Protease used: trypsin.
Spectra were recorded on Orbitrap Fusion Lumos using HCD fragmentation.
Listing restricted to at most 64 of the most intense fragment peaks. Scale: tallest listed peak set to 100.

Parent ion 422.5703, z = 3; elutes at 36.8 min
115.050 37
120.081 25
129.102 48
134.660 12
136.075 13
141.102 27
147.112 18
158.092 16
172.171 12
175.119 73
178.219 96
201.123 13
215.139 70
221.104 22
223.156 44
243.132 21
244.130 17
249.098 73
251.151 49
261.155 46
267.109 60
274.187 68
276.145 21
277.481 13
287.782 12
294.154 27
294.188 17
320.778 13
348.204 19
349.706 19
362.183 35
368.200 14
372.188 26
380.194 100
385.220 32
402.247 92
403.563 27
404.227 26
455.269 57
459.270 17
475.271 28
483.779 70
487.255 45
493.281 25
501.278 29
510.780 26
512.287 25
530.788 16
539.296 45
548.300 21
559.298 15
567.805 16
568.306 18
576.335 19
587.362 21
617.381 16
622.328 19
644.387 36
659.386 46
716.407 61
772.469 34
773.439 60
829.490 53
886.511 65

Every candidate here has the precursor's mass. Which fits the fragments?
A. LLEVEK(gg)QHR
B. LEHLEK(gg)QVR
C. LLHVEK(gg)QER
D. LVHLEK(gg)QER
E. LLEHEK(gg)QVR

It's B: LEHLEK(gg)QVR.

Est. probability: 99%
Interpreted peaks: y1 175.12, y2 274.19, y3 402.25, y4 644.39, y5 773.44, y6 886.51, y7^2 512.29, b2 243.13, b3 380.19, b4 493.28, b5 622.33, y1-NH3 158.09, y3-NH3 385.22, y8-H2O^2 567.81, y8-NH3^2 568.31, b3-H2O 362.18, b4-H2O 475.27, a2 215.14